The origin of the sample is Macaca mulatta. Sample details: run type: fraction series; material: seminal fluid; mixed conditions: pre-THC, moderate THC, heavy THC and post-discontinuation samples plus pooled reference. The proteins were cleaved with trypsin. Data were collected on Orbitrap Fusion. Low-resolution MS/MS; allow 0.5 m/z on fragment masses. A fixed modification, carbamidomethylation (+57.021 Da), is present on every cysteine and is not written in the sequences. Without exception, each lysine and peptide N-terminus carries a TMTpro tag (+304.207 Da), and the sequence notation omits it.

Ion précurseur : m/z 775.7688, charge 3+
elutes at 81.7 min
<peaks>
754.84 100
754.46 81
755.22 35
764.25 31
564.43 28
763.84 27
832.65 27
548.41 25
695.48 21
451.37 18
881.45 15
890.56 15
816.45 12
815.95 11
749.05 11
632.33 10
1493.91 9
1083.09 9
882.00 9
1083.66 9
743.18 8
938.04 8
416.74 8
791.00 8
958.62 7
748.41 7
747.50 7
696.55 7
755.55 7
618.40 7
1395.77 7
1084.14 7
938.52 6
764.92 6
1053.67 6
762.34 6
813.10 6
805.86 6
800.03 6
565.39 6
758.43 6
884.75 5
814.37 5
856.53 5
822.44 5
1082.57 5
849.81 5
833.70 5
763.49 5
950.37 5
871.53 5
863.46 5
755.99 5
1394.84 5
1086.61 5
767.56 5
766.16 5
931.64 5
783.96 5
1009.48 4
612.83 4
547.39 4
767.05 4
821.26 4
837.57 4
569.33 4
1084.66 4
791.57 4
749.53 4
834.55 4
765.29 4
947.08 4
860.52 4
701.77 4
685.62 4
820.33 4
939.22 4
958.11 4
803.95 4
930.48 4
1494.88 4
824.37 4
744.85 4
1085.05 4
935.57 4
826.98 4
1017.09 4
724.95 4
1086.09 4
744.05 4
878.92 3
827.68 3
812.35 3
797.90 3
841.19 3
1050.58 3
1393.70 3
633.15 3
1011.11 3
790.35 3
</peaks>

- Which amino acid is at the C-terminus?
  K, lysine.

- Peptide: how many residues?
  A total of 15 residues.

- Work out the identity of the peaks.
  451.37 -> y1+ +K; 564.43 -> y2+ +L; 695.48 -> y3+ +M; 832.65 -> y4+ +H; 931.64 -> y5+ +V; 618.40 -> b3+ +TIV; 747.50 -> b4+ +E; 1394.84 -> b10+; 1493.91 -> b11+ +V; 815.95 -> b12++ +H; 881.45 -> b13++ +M; 938.04 -> b14++ +L; 547.39 -> y2-NH3+; 632.33 -> b9-H2O++; 565.39 -> y2+ M+1; 696.55 -> y3+ M+1; 833.70 -> y4+ M+1; 1494.88 -> b11+ M+1

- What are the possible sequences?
  TIVEM(+15.99)ENSGLVHMLK (confident)

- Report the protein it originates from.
  Cullin-3 (CUL3, F6R900), residues 275 to 289; number of other genes with the same peptide: 1.

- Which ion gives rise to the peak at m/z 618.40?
  m/z 618.40, ion b3+, the first 3 residues (TIV), charge 1+.

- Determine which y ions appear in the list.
  y1, y2, y3, y4 and y5.

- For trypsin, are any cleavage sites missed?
  It has none.